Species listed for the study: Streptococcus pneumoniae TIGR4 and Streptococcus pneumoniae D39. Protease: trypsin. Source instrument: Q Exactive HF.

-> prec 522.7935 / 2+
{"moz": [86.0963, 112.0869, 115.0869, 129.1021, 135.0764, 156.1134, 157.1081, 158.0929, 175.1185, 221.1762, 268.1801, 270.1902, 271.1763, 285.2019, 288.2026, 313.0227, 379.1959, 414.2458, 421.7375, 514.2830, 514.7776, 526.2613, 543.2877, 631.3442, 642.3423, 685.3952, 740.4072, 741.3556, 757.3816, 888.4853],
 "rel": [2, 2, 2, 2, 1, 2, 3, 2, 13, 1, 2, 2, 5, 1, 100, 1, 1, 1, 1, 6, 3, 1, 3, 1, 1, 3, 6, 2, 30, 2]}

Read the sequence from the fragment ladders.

With m/z 522.7935 and charge 2+, the precursor has a neutral mass of 1043.572 Da.

y series read C-terminus first; origin at water plus a proton (19.018):
y1 175.1185: +156.1007 = R
y2 288.2026: +113.0841 = L/I
y? 631.3442: +343.1416 = a gap, left open
y? 888.4853: +257.1411 = perhaps E + K, or R + T (order unknown)
Last y -> MH+ (whole peptide): 156.09 = R

b ladder as read from the N-terminus, with a proton (1.007) as the base:
b2 285.2019: +284.1946 = perhaps K + R (order unknown)
b3 414.2458: +129.0439 = E
b4 543.2877: +129.0419 = E
b6 757.3816: +214.0939 = perhaps D + V (order unknown)
Delta (MH+ - H2O - last b): 269.19 = perhaps L/I + R (order unknown)

Between the cleavages of b 285.2019 and y 888.4853, by the precursor mass: 128.10 = K

Together the steps give RKEE(214.0939 Da)LR, with each open stretch written as its mass. I and L are not distinguished.

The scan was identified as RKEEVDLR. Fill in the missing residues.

- VD: calculated 214.095, observed 214.0939
Peptide mass: 1043.572 Da (calculated).

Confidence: confident, 99%
Assignments: {"y1": 175.1185, "y2": 288.2026, "y5": 631.3442, "y7": 888.4853, "b2": 285.2019, "b3": 414.2458, "b4": 543.2877, "b6": 757.3816, "b6^2+": 379.1959, "y1-H2O": 157.1081, "y1-NH3": 158.0929, "y2-H2O": 270.1902, "y2-NH3": 271.1763, "b2-NH3": 268.1801, "b4-NH3": 526.2613, "precursor-NH3^2+": 514.2830, "imm L/I": 86.0963, "imm R-NH3": 112.0869}